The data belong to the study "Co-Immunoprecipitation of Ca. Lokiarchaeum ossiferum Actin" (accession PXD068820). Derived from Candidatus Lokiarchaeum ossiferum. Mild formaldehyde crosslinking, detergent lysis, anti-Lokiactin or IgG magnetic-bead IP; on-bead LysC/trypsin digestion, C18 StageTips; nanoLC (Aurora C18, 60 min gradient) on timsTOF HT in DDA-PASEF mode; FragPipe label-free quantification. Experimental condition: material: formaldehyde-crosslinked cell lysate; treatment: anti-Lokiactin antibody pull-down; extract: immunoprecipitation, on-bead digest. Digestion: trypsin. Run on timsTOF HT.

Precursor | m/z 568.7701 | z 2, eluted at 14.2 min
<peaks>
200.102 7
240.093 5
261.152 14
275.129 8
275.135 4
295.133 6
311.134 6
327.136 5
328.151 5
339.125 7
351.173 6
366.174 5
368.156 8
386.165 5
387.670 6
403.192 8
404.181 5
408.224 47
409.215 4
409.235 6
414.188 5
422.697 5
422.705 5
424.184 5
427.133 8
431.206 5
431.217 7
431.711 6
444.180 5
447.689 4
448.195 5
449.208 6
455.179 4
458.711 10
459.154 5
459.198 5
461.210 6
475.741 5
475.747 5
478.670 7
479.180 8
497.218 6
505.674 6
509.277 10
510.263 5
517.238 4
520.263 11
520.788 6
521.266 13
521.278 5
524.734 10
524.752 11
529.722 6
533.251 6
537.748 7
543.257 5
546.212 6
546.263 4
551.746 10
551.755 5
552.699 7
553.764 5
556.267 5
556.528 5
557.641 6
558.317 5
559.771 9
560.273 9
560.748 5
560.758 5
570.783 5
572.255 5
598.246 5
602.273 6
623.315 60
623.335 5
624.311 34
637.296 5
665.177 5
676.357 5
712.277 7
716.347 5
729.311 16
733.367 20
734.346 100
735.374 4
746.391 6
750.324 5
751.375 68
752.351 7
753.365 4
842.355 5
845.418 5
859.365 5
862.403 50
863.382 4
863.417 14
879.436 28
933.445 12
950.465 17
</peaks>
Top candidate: ADAQQNTFNK
Match confidence: 75%
Alternative assignments: -
Measured neutral mass: 1135.526 Da
Assignments:
y2: 261.15
y3: 408.22
y4: 509.28
y5: 623.32
y6: 751.38
y7: 879.44
y8: 950.47
y8 2+: 475.74
y9 2+: 533.25
b4: 386.17
b7: 729.31
y6-H2O: 733.37
y6-NH3: 734.35
y7-NH3: 862.40
y7-H2O 2+: 431.22
y7-NH3 2+: 431.71
y8-NH3: 933.45
y9-NH3 2+: 524.73
b4-H2O: 368.16
b7-NH3: 712.28
b8-NH3: 859.37
precursor-H2O 2+: 559.77
int(AQ): 200.10
precursor-H2O 2+ iso1: 560.27